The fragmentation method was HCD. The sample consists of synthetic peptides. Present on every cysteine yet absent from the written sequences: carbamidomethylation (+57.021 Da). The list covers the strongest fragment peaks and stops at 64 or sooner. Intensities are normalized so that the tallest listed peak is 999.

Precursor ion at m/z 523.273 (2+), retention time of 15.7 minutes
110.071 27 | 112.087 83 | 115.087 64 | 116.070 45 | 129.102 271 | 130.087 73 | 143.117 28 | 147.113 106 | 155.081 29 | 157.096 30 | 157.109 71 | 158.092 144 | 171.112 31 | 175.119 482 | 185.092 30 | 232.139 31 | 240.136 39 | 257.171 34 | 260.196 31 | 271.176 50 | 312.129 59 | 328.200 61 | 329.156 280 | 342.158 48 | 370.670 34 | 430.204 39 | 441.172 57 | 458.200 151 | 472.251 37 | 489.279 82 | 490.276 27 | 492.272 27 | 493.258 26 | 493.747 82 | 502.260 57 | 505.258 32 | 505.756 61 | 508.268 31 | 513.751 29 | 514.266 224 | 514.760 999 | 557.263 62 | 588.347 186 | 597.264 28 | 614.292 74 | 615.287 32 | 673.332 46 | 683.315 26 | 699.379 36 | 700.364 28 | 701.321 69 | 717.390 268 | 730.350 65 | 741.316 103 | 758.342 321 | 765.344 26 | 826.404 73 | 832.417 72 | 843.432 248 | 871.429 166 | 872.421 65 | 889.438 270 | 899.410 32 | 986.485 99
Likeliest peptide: RGDEVGSGLR
Assignment confidence: 99%
Mods: none | Chemical formula: C41H72N16O16 | Share of listed intensity explained: 81% | Cleavages seen: 9 of 9 | Stretches of unproven order: none
Fragment annotation:
514.760 → prec-NH3²⁺
175.119 → y1
758.342 → b8
329.156 → b3
129.102 → VG-CO internal
889.438 → y9
717.390 → y7
843.432 → a9
514.266 → prec-H2O²⁺
588.347 → y6
871.429 → b9
458.200 → b4
158.092 → y1-NH3
741.316 → b8-NH3
112.087 → Imm-R-NH3
489.279 → y5
614.292 → b6
832.417 → y8
157.109 → y1-H2O
701.321 → b7
730.350 → a8
557.263 → b5
328.200 → y3-NH3
312.129 → b3-NH3
441.172 → b4-NH3
271.176 → y2-NH3
342.158 → b7-H2O²⁺
673.332 → a7
430.204 → a4
472.251 → y5-NH3
699.379 → y7-H2O
370.670 → b8-H2O²⁺
171.112 → GL internal
157.096 → VG internal
597.264 → b6-NH3
700.364 → y7-NH3
143.117 → GL-CO internal
683.315 → b7-H2O